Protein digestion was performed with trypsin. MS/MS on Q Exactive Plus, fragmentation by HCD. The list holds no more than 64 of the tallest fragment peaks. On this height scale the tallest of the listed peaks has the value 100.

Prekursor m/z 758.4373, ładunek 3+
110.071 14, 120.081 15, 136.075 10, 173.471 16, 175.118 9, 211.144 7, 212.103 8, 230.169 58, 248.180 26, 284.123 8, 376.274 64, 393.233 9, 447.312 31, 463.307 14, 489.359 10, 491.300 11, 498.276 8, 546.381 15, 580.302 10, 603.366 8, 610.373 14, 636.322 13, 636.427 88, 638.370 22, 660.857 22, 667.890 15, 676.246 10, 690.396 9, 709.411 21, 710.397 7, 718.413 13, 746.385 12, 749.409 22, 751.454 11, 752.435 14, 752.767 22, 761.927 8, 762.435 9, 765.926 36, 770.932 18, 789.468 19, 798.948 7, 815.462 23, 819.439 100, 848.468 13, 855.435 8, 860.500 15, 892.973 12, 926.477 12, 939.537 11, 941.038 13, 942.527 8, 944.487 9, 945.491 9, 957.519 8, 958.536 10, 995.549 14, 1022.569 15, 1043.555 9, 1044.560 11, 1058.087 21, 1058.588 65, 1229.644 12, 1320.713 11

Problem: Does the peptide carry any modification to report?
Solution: Yes, list a TMT 6/10/11-plex tag on the N-terminus, a TMT 6/10/11-plex tag on K6, deamidation on N10 and a TMT 6/10/11-plex tag on K13.

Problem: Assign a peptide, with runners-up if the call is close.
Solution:
#1 [+229.1629]-YNEIVK[+229.1629]ETSN[+0.9840]FIK[+229.1629] (prob. 99%)

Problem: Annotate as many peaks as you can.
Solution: 120.081 is F immonium, 136.075 is Y immonium, 230.169 is whole tag, 376.274 is y1, 393.233 is b1, 489.359 is y2, 603.366 is b6²⁺, 636.322 is b3, 636.427 is y3, 667.890 is b7²⁺, 709.411 is b8-H2O²⁺, 718.413 is b8²⁺, 749.409 is b4, 751.454 is y4, 752.435 is prec-H2O³⁺, 752.767 is prec-NH3³⁺, 761.927 is b9²⁺, 762.435 is b9²⁺ M+1, 819.439 is b10²⁺, 848.468 is b5, 892.973 is b11²⁺, 939.537 is y6, 941.038 is y12²⁺

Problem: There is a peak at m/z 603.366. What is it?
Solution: m/z 603.366 is assigned as b6²⁺, that is, the first 6 residues (YNEIVK), charge 2+.

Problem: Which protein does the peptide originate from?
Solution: Elongation factor 1-alpha (CTHT_0012210, G0S136, Chaetomium thermophilum), residues 166 to 178.